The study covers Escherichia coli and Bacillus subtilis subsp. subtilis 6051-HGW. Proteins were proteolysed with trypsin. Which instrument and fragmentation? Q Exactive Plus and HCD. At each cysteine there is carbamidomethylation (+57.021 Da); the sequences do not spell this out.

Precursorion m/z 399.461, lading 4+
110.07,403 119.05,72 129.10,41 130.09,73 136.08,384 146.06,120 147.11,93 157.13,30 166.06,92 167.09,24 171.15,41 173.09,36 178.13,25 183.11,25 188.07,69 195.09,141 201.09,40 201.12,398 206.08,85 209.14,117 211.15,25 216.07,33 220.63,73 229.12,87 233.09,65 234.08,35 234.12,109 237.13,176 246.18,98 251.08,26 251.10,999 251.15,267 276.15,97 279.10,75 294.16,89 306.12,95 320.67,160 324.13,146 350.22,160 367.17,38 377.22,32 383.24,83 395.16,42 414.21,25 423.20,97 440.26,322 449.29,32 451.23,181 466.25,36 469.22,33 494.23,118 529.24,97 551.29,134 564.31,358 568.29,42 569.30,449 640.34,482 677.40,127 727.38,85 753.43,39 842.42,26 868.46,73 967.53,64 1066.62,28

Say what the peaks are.
147.11 -> y1, 246.18 -> y2, 383.24 -> y3, 440.26 -> y4, 220.63 -> y4^2+, 569.30 -> y5, 640.34 -> y6, 320.67 -> y6^2+, 753.43 -> y7, 377.22 -> y7^2+, 868.46 -> y8, 967.53 -> y9, 279.10 -> b2, 529.24 -> b4, 727.38 -> b6, 842.42 -> b7, 129.10 -> y1-18, 130.09 -> y1-17, 551.29 -> y5-18, 276.15 -> y5-18^2+, 251.10 -> a2, 167.09 -> internal GH-28, 173.09 -> internal AE-28, 195.09 -> internal GH, 201.09 -> internal AE, 201.12 -> internal DL-28, 209.14 -> internal HV-28, 229.12 -> internal DL, 237.13 -> internal HV, 251.15 -> internal IH, 294.16 -> internal GHV, 306.12 -> internal EGH-18, 324.13 -> internal EGH, 350.22 -> internal IHV, 395.16 -> internal AEGH, 414.21 -> internal YIH, 423.20 -> internal EGHV, 449.29 -> internal IHVV, 451.23 -> internal HVVD, 110.07 -> Imm-H, 136.08 -> Imm-Y

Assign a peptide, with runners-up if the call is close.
{"DYIHVVDLAEGHVK": "confident, 99%"}

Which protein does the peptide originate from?
UDP-glucose 4-epimerase (galE, P55180, Bacillus subtilis), residues 231 to 244.